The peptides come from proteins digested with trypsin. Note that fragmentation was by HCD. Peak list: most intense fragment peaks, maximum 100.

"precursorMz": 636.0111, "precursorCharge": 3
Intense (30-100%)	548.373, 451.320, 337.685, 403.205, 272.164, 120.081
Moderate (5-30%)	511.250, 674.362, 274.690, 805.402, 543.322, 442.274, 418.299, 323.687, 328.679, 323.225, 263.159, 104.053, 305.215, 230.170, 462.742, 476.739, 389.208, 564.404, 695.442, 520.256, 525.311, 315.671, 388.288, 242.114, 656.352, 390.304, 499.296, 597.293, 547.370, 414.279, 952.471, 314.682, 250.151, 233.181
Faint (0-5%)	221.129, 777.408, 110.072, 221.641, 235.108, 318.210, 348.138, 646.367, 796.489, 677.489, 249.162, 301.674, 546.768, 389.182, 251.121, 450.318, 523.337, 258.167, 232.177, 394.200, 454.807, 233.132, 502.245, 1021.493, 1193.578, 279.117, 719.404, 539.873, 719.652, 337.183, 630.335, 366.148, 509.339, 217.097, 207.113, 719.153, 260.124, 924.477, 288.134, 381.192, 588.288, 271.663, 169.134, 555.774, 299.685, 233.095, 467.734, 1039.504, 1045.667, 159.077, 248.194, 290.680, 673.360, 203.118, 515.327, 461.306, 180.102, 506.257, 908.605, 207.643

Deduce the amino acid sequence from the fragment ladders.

Taking the precursor at m/z 636.0111 with its charge of 3+, we get a neutral mass of 1905.011 Da.

From a start of water plus a proton (19.018), the y ions read from the C-terminal end:
y1 451.320: +432.302 = K(+304.21)
y2 548.373: +97.053 = P
y3 695.442: +147.069 = F
y4 796.489: +101.047 = T
Delta (MH+ - last y): 1109.53 = an unassigned stretch

b series (read from the N-terminus; start 1.007, a proton):
b1 442.274: +441.267 = H with the terminal +304.21
b2 543.322: +101.048 = T
b3 674.362: +131.040 = M
b4 805.402: +131.040 = M
b5 952.471: +147.069 = F
b6 1039.504: +87.033 = S

From b 1039.504, y 796.489 and the neutral mass: 71.03 = A

Matched to (+304.21)-HTMMFSATFPK(+304.21), 1905.014 Da calc.

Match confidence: secure
Annotation:
104.053: imm M
110.072: imm H
120.081: imm F
159.077: internal SA
207.113: internal FS-CO
217.097: internal FS-H2O
221.641: b1^2
233.095: internal TM
235.108: internal FS
242.114: internal SAT-H2O
251.121: internal MF-CO
260.124: internal SAT
263.159: b2-H2O^2
272.164: b2^2
274.690: y2^2
279.117: internal MF
305.215: intact tag
328.679: b3-H2O^2
337.685: b3^2
348.138: internal MFS-H2O
366.148: internal MFS
394.200: b4-H2O^2
403.205: b4^2
414.279: a1
442.274: b1
451.320: y1
467.734: b5-H2O^2
476.739: b5^2
511.250: b6-H2O^2
515.327: a2
520.256: b6^2
525.311: b2-H2O
543.322: b2
546.768: b7-H2O^2
548.373: y2
555.774: b7^2
597.293: b8-H2O^2
630.335: precursor-NH3^3
646.367: a3
656.352: b3-H2O
674.362: b3
695.442: y3
777.408: a4
796.489: y4
805.402: b4
924.477: a5
952.471: b5
1021.493: b6-H2O
1039.504: b6
1193.578: b8-H2O